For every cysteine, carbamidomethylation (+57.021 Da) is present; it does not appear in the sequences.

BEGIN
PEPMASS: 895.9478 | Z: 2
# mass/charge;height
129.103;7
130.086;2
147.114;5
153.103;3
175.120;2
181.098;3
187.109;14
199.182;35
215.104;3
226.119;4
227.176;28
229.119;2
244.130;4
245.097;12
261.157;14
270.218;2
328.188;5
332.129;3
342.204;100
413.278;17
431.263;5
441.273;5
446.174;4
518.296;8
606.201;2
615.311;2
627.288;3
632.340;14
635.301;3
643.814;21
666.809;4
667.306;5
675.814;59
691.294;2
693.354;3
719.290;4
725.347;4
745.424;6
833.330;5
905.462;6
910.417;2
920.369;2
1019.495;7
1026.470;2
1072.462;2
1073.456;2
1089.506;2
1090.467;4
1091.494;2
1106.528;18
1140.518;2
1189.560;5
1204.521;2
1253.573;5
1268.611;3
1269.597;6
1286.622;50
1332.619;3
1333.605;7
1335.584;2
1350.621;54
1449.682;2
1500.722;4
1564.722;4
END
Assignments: 147.114: y1 +K, 261.157: y2 +N, 431.263: y4 +GI, 518.296: y5 +S, 632.340: y6 +N, 745.424: y7 +I, 905.462: y8 +C, 1019.495: y9 +N, 1106.528: y10 +S, 1253.573: y11 +M[Oxidation], 627.288: y11^2, 1350.621: y12 +P, 675.814: y12^2, 1449.682: y13 +V, 725.347: y13^2, 1564.722: y14 +D, 227.176: b2 +LI, 342.204: b3 +D, 441.273: b4 +V, 129.103: y1-H2O, 130.086: y1-NH3, 244.130: y2-NH3, 615.311: y6-NH3, 1089.506: y10-NH3, 1286.622: y12-CH4SO, 1332.619: y12-H2O, 1333.605: y12-NH3, 643.814: y12-CH4SO^2, 666.809: y12-H2O^2, 667.306: y12-NH3^2, 693.354: y13-CH4SO^2, 1500.722: y14-CH4SO, 199.182: a2, 413.278: a4, 187.109: int(DV-CO), 215.104: int(DV), 229.119: int(ID), 245.097: int(PM[Oxidation]), 328.188: int(IDV), 332.129: int(PM[Oxidation]S), 446.174: int(PM[Oxidation]SN), 606.201: int(PM[Oxidation]SNC), 719.290: int(PM[Oxidation]SNCI)
Plausible peptides: {"LIDVPM[Oxidation]SNCINSGINK": "almost certain, 99%"}
PTMs: oxidation on M6
Calculated mass: 1789.8703 Da
Precursor error: +6.0 ppm
Backbone bonds with an ion: 13 of 15
Measured neutral mass: 1789.881 Da

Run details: Sample origin: Arabidopsis thaliana. The sample: strain: Col-0; genotype: wild type; material: seedlings (cotyledons); treatment: none (no lincomycin); time: 6 days after sowing; extract: soluble protein fraction. enzyme=trypsin. Measurements were performed with Q Exactive as the instrument.